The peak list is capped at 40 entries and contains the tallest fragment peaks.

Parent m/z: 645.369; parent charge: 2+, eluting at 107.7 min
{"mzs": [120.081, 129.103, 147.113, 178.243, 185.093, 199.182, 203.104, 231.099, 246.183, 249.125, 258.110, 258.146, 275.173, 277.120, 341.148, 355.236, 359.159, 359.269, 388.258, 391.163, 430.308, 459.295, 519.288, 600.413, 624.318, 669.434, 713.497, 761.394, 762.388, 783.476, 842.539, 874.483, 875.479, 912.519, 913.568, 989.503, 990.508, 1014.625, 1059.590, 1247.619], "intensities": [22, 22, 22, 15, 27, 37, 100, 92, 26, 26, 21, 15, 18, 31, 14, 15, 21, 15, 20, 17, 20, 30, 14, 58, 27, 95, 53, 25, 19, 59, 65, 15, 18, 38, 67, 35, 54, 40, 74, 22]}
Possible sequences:
1) SSTTAEIGLAIVK (confidence 0.99)
Mods: none
Intensity explained: 32%
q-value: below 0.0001
Protein match: Putative pseudouridine synthase B0024.11 (B0024.11, Q17426)
Taxon: Caenorhabditis elegans
Neutral mass: 1288.723 Da
Order not fixed by the main ion series: S1-T3, G8-L9
Fragment ions: 129.103 -> y1-H2O | 147.113 -> y1 | 246.183 -> y2 | 258.110 -> b3-H2O | 355.236 -> internal IGLA | 359.159 -> b4-H2O | 359.269 -> y3 | 430.308 -> y4 | 600.413 -> y6 | 713.497 -> y7 | 842.539 -> y8 | 913.568 -> y9 | 1014.625 -> y10
Likely co-fragmented peptide: TEFENPLALQK (2+, m/z 645.34): 231.099 -> b2 | 275.173 -> y2 | 388.258 -> y3 | 459.295 -> y4 | 669.434 -> y6 | 783.476 -> y7 | 912.519 -> y8 | 1059.590 -> y9

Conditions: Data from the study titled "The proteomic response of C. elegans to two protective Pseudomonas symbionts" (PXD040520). Organism of origin: Caenorhabditis elegans. The sample: material: whole body; genotype: wild type; treatment: Pseudomonas lurida MYb11; time: 12 h post L4 (young adult); medium: peptone-free medium plates. The protein sample was treated with trypsin for digestion. These are HCD spectra acquired on Orbitrap Fusion Lumos.